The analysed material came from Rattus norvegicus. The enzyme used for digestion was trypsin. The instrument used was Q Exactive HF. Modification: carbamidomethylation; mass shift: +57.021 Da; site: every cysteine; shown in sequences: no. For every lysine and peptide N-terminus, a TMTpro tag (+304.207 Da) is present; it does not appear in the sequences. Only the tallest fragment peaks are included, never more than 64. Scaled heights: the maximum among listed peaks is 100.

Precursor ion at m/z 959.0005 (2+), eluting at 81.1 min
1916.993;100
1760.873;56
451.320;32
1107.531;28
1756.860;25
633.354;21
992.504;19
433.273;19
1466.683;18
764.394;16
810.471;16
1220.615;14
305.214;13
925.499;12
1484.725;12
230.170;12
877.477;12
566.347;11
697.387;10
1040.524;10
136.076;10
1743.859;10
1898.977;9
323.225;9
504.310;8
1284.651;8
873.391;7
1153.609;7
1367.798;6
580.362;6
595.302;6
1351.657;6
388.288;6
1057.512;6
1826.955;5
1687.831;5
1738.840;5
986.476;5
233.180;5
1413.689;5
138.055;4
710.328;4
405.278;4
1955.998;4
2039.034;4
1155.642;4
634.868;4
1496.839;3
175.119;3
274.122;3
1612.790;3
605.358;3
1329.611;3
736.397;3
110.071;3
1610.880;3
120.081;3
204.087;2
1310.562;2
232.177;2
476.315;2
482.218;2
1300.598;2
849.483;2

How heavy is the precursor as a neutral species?
1915.986 Da, the result of (m/z minus 1.00728) times 2.

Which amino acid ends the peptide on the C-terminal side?
Lysine, written K.

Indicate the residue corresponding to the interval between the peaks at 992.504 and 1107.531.
The distance between the peaks is 115.027, which fits the residue mass of aspartate (D), 115.027.

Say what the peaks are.
y1: 451.32
y2: 566.35
y3: 697.39
y4: 810.47
y5: 925.50
y6: 1040.52
y7: 1153.61
y8: 1284.65
y9: 1413.69
y10: 1484.73
b1: 433.27
b2: 504.31
b3: 633.35
b4: 764.39
b5: 877.48
b6: 992.50
b7: 1107.53
b8: 1220.62
b9: 1351.66
b10: 1466.68
a1: 405.28
a2: 476.32
a3: 605.36
a4: 736.40
a5: 849.48
parent: 1916.99
whole tag: 305.21

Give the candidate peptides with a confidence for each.
QAEMLDDLMDK (prob. 99%)

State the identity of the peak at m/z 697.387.
It is y3 at m/z 697.387: the last 3 residues (MDK), charge 1+.

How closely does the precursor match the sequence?
Since the calculated m/z is 959.0013, the error works out to -0.8 ppm.